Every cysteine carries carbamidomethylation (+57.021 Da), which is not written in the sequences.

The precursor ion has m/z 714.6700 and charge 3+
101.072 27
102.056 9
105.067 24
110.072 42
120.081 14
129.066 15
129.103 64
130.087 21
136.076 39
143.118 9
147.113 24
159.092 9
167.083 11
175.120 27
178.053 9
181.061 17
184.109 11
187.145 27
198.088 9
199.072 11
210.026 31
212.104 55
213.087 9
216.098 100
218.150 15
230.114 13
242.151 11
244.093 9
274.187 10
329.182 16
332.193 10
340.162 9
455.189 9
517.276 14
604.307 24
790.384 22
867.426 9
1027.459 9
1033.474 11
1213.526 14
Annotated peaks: Q immonium (101.072) | y(1)-H2O (129.103) | y(1)-NH3 (130.087) | y(1) (147.113) | W immonium (159.092) | b(2)-H2O (198.088) | b(2)-NH3 (199.072) | b(2) (216.098) | y(2) (218.150) | b(3) (329.182) | y(3) (332.193) | internal-PNQ (340.162) | internal-PNQD (455.189) | y(5) (517.276) | y(6) (604.307) | y(7) (790.384) | y(9) (1033.474)
Potential peptides: {"SQIQTPNPNQDQWSGQNAK with an M+1 precursor": "30%", "SQIQ(deam)TPNPNQDQWSGQNAK": "20%", "SQIQTPN(deam)PNQDQWSGQNAK": "15%", "SQIQTPNPN(deam)QDQWSGQNAK": "10%"}
Neutral mass: 2140.988 Da (M+1 peak)

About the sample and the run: Species: Homo sapiens. Sample details: material: ejaculated spermatozoa. Enzymatic digestion was performed using trypsin. Precursors were fragmented using HCD.